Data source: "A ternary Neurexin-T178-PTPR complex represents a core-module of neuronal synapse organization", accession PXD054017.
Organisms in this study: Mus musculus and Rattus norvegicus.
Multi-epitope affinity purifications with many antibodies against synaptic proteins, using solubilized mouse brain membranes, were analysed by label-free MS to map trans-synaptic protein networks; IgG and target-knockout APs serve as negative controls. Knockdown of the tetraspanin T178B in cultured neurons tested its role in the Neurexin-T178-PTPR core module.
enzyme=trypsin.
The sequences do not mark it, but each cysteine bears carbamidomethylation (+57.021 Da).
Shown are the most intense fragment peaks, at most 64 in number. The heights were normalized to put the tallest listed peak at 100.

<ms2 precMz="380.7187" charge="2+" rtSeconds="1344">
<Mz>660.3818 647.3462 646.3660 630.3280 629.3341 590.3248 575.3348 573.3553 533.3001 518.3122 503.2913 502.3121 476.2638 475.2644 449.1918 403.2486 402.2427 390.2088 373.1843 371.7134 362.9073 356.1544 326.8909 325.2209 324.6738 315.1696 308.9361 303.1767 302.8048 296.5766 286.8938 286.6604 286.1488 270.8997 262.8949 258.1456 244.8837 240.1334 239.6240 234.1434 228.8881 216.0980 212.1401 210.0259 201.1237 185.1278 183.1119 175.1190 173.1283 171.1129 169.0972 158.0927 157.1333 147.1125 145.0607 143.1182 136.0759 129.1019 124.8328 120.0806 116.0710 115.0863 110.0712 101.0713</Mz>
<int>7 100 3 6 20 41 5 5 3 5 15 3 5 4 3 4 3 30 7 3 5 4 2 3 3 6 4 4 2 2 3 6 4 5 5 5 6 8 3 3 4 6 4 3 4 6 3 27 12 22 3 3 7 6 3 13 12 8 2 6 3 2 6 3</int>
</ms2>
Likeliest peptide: LGSLSQR (0.95)
Molecular formula: C31H57N11O11
Intensity explained: 66%
Bond coverage: 6 of 6
Measured neutral mass: 759.423 Da
Order not fixed by the main ion series: none
Matched peaks:
- 175.12: y1+
- 303.18: y2+
- 390.21: y3+
- 503.29: y4+
- 590.32: y5+
- 647.35: y6+
- 171.11: b2+
- 258.15: b3+
- 158.09: y1-NH3+
- 286.15: y2-NH3+
- 373.18: y3-NH3+
- 286.66: y5-H2O++
- 629.33: y6-H2O+
- 315.17: y6-H2O++
- 240.13: b3-H2O+
- 143.12: a2+
- 371.71: precursor-H2O++
- 145.06: internal GS
- 173.13: internal SL-CO
- 183.11: internal SL-H2O
- 201.12: internal SL
- 216.10: internal SQ
- 101.07: immonium Q